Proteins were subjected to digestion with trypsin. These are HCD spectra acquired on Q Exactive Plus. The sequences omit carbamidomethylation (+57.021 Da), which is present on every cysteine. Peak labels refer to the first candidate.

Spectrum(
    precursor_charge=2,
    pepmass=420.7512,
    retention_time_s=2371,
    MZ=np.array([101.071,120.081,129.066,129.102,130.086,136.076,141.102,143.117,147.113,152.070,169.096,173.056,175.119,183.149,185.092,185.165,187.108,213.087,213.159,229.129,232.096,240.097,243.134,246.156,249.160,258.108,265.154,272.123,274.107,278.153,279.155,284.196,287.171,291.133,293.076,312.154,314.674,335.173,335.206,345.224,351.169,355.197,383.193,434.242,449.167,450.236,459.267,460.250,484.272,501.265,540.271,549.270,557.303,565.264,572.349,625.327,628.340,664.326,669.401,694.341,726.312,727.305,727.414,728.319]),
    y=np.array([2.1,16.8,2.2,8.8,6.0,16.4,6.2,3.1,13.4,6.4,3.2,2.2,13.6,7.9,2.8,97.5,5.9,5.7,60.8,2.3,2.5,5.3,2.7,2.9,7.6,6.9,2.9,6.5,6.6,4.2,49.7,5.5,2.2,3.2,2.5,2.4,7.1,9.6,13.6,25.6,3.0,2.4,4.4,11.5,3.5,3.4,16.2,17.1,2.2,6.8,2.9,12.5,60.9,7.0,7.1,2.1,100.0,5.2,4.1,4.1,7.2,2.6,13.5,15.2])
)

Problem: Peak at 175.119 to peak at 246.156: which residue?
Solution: The step is 71.037; alanine (A) has residue mass 71.037 and matches it.

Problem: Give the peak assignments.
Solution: y1 +R (175.119), y2 +A (246.156), y3 +V (345.224), y4 +D (460.250), y5 +P (557.303), y5++ (279.155), y6 +A (628.340), y6++ (314.674), y7 +V (727.414), b2 +LV (213.159), b3 +A (284.196), y2-NH3 (229.129), a2 (185.165), internal AP-CO (141.102), internal AP (169.096), internal PD-CO (185.092), internal PD (213.087), internal PDV (312.154), internal VAPD (383.193)

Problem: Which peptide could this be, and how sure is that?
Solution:
- LVAPDVAR, probability 99%